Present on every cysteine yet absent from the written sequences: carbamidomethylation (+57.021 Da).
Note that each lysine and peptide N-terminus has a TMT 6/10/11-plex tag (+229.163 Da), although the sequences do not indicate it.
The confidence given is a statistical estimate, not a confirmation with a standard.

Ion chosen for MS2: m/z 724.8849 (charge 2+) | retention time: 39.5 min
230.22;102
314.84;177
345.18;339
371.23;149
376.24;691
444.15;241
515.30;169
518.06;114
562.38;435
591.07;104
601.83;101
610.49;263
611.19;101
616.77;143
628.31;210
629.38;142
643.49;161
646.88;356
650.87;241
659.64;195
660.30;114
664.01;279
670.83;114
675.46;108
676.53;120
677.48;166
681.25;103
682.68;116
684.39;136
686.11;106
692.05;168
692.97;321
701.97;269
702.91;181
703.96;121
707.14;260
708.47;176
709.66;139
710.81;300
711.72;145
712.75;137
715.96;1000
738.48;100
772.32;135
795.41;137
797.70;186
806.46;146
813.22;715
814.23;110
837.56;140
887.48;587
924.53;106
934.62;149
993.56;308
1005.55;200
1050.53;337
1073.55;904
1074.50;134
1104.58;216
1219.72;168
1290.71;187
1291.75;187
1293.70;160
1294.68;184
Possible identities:
1) DVAQEDADK (99%)
Mods: only the fixed ones
Precursor error: -0.5 ppm
Matched intensity: 39%
Cleavages seen: 7 of 8
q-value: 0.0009
Protein: Ral GTPase-activating protein subunit alpha-2 (Ralgapa2, A3KGS3)
Protein positions: 449-457
Precursor neutral mass: 1447.755 Da
Marked peaks: 345.18 b1+; 376.24 y1+; 444.15 b2+; 515.30 b3+; 562.38 y3+; 643.49 b4+; 677.48 y4+; 715.96 precursor-H2O++; 772.32 b5+; 806.46 y5+; 887.48 b6+; 934.62 y6+; 1005.55 y7+; 1073.55 b8+; 1074.50 b8+ 13C; 1104.58 y8+

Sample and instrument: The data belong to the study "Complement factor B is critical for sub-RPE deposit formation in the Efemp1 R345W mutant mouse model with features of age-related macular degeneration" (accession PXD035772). The specimen is from Mus musculus. The digest was prepared with trypsin. Peptides were fragmented with CID and the spectra were recorded on Orbitrap Fusion Lumos. MS2 resolution: low (0.5 m/z tolerance).